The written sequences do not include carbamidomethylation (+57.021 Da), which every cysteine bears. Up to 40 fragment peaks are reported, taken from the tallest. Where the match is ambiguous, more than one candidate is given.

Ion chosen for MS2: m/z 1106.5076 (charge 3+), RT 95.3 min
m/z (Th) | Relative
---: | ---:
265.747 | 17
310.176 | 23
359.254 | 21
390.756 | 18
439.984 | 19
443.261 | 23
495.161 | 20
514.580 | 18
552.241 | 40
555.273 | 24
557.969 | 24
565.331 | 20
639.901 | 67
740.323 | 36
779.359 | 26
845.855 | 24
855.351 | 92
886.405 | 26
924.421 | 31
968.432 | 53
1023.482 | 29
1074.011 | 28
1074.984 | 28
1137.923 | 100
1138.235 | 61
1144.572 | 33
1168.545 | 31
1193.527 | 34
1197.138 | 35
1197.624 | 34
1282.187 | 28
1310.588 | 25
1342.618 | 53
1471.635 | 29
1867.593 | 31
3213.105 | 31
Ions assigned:
- 310.176: y2
- 740.323: y8
- 779.359: y16++
- 855.351: y9
- 968.432: y10
- 1168.545: y12
- 1342.618: y14
Top candidate: LAYSSAMLSSAESSLDFSQSSSLLN[Deamidated]GGSGGDYK
How sure: 60%
Precursor neutral mass: 3316.501 Da

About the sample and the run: Species sampled: Mus musculus. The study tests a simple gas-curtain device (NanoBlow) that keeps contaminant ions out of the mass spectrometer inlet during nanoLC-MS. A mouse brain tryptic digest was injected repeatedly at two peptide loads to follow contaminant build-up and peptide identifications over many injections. Whole mouse brain lysed in SDC, reduced/alkylated, trypsin digested, HLB-SPE cleanup; Easy-nLC 1000 with 7 cm C18-AQ column, 12 or 120 min gradients, Q Exactive positive mode, top-15 DDA HCD. Sample details: material: brain tryptic digest; dose: 100 ng peptide injected. The digestion used trypsin. Mass spectrometer Q Exactive, fragmentation HCD.